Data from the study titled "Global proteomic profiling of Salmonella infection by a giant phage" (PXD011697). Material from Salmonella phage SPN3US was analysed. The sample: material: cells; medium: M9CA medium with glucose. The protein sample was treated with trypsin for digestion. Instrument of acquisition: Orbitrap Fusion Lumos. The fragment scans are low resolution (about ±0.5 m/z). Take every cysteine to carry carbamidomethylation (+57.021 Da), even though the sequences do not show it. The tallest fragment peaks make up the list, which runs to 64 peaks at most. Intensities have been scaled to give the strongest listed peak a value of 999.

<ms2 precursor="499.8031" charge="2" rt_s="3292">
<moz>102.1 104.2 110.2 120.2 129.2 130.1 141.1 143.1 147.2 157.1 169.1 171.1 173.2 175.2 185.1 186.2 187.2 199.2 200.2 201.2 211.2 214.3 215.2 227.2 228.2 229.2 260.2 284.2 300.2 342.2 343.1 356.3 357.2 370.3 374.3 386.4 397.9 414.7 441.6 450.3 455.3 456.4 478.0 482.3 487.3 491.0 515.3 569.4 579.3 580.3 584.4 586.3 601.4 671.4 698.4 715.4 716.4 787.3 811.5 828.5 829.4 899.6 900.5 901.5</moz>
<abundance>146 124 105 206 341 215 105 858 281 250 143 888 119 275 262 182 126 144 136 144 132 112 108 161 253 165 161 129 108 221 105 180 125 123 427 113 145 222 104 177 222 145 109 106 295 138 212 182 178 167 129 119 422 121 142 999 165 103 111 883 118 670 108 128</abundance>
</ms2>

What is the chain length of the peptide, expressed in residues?
Its length is 9 residues.

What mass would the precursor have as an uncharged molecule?
Take the m/z, subtract 1.00728, multiply what remains by 2, and you get 997.592 Da.

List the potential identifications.
VALNNINIK
Match confidence: almost certain

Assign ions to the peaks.
mz,ion
715.4,y6+
171.1,b2+
828.5,y7+
143.1,a2+
899.6,y8+
374.3,y3+
601.4,y5+
129.2,y1-H2O+
487.3,y4+
147.2,y1+
356.3,y3-H2O+
450.3,y8++
716.4,y6+ 13C
260.2,y2+
698.4,y6-NH3+
491.0,precursor-H2O++
284.2,b3+
584.4,y5-NH3+
829.4,y7+ 13C
811.5,y7-NH3+
900.5,y8+ 13C

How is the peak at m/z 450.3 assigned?
Peak m/z 450.3 -> y8++: the last 8 residues (ALNNINIK), charge 2+.

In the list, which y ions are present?
y1, y2, y3, y4, y5, y6, y7 and y8.

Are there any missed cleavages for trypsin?
Missed cleavages: none.